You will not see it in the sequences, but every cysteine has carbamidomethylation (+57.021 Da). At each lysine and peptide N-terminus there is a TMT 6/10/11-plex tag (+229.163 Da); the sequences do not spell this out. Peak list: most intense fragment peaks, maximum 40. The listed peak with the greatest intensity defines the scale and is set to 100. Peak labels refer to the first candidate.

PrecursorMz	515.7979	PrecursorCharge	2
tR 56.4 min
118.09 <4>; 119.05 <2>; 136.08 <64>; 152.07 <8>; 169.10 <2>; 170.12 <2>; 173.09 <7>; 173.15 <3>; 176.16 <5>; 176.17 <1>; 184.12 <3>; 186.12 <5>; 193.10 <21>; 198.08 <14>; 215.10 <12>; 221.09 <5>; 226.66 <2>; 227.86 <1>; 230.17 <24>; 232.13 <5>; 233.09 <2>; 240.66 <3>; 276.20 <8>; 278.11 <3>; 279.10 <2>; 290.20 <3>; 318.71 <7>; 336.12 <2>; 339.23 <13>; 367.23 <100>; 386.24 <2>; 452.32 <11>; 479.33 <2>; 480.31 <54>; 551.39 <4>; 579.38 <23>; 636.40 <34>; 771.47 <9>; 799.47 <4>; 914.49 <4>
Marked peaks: y1 118.09; y2 232.13; b1 367.23; b2 480.31; b3 579.38; b4 636.40; b4^2 318.71; b5 799.47; y2-NH3 215.10; a1 339.23; a2 452.32; a3 551.39; a5 771.47; internal-GY-CO 193.10; internal-GY 221.09; internal-YN 278.11; imm(Y) 136.08; intact tag 230.17
Assignment: HIVGYNV - 0.99
Modified residues: only the fixed ones
Formula: C45[13C]4H76N11[15N]O12
Calculated monoisotopic mass: 1029.5810 Da
Error: +0.2 ppm
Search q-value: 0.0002
Order not fixed by the main ion series: none

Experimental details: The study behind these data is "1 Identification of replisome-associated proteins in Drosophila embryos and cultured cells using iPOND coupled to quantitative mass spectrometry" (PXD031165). The sample comes from Drosophila melanogaster. Experimental condition: extract: iPOND streptavidin pull-down of EdU-labelled nascent chromatin; multiplexed conditions: EdU pulse and thymidine chase replicates. enzyme=trypsin. For these spectra the fragmentation method was HCD.